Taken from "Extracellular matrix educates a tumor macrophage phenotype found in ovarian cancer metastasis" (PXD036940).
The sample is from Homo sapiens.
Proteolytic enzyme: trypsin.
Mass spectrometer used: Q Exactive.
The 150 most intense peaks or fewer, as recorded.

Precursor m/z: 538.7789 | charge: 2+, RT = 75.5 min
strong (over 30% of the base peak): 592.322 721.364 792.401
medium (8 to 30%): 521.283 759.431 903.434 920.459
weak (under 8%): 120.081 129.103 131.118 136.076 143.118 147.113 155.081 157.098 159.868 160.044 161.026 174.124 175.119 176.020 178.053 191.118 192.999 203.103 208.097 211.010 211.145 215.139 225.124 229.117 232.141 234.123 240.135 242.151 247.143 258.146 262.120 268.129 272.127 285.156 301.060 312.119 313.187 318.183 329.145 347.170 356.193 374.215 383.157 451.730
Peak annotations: 175.119 y1 +R, 374.215 y3 +QA, 521.283 y4 +F, 592.322 y5 +A, 721.364 y6 +E, 792.401 y7 +A, 920.459 y8 +Q, 157.098 b1 +[Carbamyl]-L, 285.156 b2 +Q, 356.193 b3 +A, 903.434 y8-NH3, 451.730 y8-H2O²⁺, 268.129 b2-NH3, 129.103 a1, 329.145 internal QAE, 347.170 internal AFQ, 120.081 F immonium
ID: [Carbamyl]-LQAEAFQAR
Confidence in the match: 90%
PTMs: carbamylation on the N-terminus; Elemental formula: C46H73N15O15; Theoretical neutral mass: 1075.5411 Da; Bonds covered: 7 of 8; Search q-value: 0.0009; Residues whose order the peaks leave open: Q7-A8